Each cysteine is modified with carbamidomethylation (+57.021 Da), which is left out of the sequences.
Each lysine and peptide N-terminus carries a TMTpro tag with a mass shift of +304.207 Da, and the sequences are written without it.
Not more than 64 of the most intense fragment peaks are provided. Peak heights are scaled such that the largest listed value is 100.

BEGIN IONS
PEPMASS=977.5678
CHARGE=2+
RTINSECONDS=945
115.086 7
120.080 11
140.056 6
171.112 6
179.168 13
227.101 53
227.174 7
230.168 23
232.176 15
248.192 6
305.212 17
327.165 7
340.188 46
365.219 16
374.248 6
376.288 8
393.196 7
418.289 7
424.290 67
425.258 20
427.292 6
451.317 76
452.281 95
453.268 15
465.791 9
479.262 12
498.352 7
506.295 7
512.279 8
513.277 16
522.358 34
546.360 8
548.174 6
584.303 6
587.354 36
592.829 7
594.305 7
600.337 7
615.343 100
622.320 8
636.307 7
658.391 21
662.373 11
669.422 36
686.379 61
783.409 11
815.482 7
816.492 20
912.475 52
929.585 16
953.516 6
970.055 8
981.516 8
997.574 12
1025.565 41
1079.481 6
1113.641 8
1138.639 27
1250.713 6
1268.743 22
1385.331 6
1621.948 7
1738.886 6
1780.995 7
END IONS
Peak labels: y1 451.32; y2 522.36; y3 669.42; y4 816.49; y8 1268.74; b1 452.28; b2 615.34; b3 686.38; b5 912.48; b6 1025.57; b7 1138.64; a1 424.29; a2 587.35; a3 658.39; internal-PE 227.10; internal-LL 227.17; internal-PEL 340.19; internal-PELL 453.27; internal-LFFA 479.26; internal-PELLF 600.34; imm(F) 120.08; cleaved tag 305.21
Putative peptide: FYAPELLFFAK
Posterior probability: 99%
Also possible: -
Formula: C86[13C]14H146N14[15N]4O21; Precursor mass error: -2.6 ppm; Bonds covered: 9 of 10; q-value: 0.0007; Source protein: Albumin (ALB, P02768); Protein positions: 173-183; Species: Homo sapiens; Peptide ends: one end was not made by the enzyme

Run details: This one is from Homo sapiens. Sample conditions: run type: fraction series; material: spinal cord tissue; extract: high-pH reversed-phase peptide fraction; fraction: 43. Protease used: trypsin. The instrument in this experiment was Orbitrap Astral; ions were fragmented by HCD.